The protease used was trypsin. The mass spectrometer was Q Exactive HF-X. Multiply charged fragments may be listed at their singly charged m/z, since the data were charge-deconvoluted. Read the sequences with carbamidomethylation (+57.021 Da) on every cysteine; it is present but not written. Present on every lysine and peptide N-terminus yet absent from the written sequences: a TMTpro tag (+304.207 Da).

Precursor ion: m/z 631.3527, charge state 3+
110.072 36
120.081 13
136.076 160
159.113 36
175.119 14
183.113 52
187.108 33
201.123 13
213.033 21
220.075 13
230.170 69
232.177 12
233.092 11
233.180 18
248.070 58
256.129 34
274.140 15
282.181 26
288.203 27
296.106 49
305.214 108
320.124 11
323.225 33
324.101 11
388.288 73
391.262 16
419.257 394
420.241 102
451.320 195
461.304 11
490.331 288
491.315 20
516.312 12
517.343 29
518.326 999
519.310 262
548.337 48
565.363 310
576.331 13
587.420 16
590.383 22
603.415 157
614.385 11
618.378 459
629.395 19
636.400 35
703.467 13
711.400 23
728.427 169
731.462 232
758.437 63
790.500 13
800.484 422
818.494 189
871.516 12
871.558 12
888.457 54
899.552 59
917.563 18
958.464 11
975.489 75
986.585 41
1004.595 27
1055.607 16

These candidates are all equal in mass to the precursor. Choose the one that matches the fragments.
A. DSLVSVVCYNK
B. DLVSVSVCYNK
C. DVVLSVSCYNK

C

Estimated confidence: 99%
Peak identities:
- y1, 451.320
- y2, 565.363
- y3, 728.427
- y4, 888.457
- y5, 975.489
- b1, 420.241
- b2, 519.310
- b3, 618.378
- b4, 731.462
- b5, 818.494
- b6, 917.563
- b7, 1004.595
- y2-NH3, 548.337
- y3-NH3, 711.400
- y5-NH3, 958.464
- b5-H2O, 800.484
- b6-H2O, 899.552
- b7-H2O, 986.585
- a2, 491.315
- a3, 590.383
- a4, 703.467
- a5, 790.500
- internal SV-CO, 159.113
- internal LS-H2O, 183.113
- internal SV, 187.108
- internal LS, 201.123
- internal SC-CO, 220.075
- internal SC, 248.070
- internal SVS-H2O, 256.129
- internal SVS, 274.140
- internal CY-CO, 296.106
- internal CY, 324.101
- Imm-Y, 136.076
- whole tag, 305.214